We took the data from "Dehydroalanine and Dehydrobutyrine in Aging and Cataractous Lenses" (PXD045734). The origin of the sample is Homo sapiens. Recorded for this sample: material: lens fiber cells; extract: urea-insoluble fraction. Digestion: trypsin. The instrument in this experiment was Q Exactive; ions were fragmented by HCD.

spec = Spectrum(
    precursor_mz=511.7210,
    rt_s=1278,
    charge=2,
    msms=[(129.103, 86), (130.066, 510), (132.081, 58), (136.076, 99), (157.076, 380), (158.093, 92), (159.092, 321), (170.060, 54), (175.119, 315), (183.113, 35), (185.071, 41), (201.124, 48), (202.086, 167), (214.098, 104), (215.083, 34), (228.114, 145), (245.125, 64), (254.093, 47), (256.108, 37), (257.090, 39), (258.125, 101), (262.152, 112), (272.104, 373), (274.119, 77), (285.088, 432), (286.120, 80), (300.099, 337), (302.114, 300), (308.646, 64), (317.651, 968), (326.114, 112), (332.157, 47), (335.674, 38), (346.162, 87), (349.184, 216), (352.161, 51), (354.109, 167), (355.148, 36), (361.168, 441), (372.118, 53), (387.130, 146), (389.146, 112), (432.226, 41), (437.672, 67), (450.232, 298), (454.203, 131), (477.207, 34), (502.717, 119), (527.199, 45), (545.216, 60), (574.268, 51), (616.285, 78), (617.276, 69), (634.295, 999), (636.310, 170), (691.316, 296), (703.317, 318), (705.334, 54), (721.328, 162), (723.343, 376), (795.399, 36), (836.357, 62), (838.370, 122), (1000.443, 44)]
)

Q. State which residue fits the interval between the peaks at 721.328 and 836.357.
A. Gap of 115.029 observed, consistent with residue mass 115.027 for aspartate (D).

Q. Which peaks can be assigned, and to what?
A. {"175.12": "y1", "262.15": "y2", "721.33": "y6", "361.17": "y6(2+)", "836.36": "y7", "302.11": "b2", "158.09": "y1-NH3", "245.13": "y2-NH3", "703.32": "y6-H2O", "352.16": "y6-H2O(2+)", "274.12": "a2", "502.72": "precursor-H2O(2+)", "389.15": "internal-WSN(deam)", "159.09": "immonium W"}

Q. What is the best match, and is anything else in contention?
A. WDAWSN(deam)SR
Certainty: 0.85
Lower-ranked matches: WDAWN(deam)SSR [0.10]
These differ by one swap of neighbours.

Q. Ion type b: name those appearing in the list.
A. b2.

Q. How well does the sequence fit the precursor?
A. Referenced to the computed m/z of 511.7200, the error is +2.0 ppm.